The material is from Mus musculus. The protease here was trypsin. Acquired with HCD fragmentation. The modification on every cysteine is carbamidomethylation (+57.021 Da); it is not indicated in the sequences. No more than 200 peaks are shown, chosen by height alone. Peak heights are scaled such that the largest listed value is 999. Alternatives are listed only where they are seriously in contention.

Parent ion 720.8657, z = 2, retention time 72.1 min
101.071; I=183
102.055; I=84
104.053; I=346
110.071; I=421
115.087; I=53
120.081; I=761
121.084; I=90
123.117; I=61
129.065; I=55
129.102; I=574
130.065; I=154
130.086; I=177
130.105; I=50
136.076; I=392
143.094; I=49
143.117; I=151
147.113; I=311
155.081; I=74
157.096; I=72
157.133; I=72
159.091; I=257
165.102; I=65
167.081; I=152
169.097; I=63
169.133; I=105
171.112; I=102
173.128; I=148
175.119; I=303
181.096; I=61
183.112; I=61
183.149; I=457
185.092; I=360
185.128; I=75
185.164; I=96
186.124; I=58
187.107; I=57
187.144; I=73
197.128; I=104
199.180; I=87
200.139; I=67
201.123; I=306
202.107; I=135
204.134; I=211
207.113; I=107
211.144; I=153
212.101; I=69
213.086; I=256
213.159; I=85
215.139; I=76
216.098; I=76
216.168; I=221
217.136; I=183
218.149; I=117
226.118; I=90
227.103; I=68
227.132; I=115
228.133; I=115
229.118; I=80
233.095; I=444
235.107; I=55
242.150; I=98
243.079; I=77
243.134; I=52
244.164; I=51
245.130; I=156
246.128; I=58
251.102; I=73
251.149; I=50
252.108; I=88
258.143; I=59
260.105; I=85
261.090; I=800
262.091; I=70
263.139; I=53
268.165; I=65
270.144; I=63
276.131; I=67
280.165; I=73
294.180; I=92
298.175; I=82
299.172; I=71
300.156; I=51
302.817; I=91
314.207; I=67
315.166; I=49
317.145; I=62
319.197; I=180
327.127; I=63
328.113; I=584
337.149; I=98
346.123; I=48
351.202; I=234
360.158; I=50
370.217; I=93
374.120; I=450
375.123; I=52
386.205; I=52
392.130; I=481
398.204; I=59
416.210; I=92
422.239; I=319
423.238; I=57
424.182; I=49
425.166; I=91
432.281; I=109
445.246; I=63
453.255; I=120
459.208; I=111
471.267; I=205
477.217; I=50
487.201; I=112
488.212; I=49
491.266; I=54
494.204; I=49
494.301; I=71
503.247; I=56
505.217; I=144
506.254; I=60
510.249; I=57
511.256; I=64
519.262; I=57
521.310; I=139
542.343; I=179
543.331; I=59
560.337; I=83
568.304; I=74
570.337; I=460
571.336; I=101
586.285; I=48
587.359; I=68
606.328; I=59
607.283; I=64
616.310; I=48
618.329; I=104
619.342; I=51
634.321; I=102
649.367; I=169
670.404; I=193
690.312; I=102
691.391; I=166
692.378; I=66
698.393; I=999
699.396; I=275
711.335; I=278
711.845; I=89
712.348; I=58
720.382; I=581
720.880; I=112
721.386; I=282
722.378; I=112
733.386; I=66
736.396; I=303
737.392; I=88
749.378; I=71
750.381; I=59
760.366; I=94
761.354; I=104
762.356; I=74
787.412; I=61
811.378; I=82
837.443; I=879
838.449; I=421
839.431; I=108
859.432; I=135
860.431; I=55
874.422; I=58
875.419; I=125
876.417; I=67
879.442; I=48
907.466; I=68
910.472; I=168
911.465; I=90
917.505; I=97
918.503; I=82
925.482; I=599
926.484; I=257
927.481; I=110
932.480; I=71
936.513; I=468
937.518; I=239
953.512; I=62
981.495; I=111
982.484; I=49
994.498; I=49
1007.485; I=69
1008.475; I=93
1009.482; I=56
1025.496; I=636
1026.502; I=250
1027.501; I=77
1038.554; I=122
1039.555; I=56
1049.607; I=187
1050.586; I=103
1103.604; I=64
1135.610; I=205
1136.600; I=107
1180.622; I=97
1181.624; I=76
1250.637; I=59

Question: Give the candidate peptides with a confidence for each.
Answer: EMMLVTSGAVAFGK, probability 99%

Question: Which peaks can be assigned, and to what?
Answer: y1 = 147.113; y2 = 204.134; y3 = 351.202; y4 = 422.239; y5 = 521.310; y7 = 649.367; y8 = 736.396; y9 = 837.443; y10 = 936.513; y11 = 1049.607; b2 = 261.090; b3 = 392.130; b4 = 505.217; y1-18 = 129.102; y1-17 = 130.086; y2-18 = 186.124; y2-17 = 187.107; b2-18 = 243.079; b3-18 = 374.120; b4-18 = 487.201; a1 = 102.055; a2 = 233.095; a4 = 477.217; internal SGA = 216.098; internal GAV = 228.133; internal AVA = 242.150; internal GAVA = 299.172; internal LVT = 314.207; internal SGAV = 315.166; internal TSGA = 317.145; internal MLVT = 445.246; Imm-M = 104.053; Imm-F = 120.081; Imm-F+i = 121.084; y1-18+i = 130.105; b2+i = 262.091; b3-18+i = 375.123; y4+i = 423.238; y10+i = 937.518
Probable second peptide in the scan: RNVTVQPDDPISFMQLTAK [z=3] - y2 = 218.149; y3 = 319.197; b3 = 370.217; y4 = 432.281; b4 = 471.267; y5 = 560.337; b5 = 570.337; b6 = 698.393; y7 = 838.449; b8 = 910.472; y8 = 925.482; b9 = 1025.496; y10 = 1135.610; y11 = 1250.637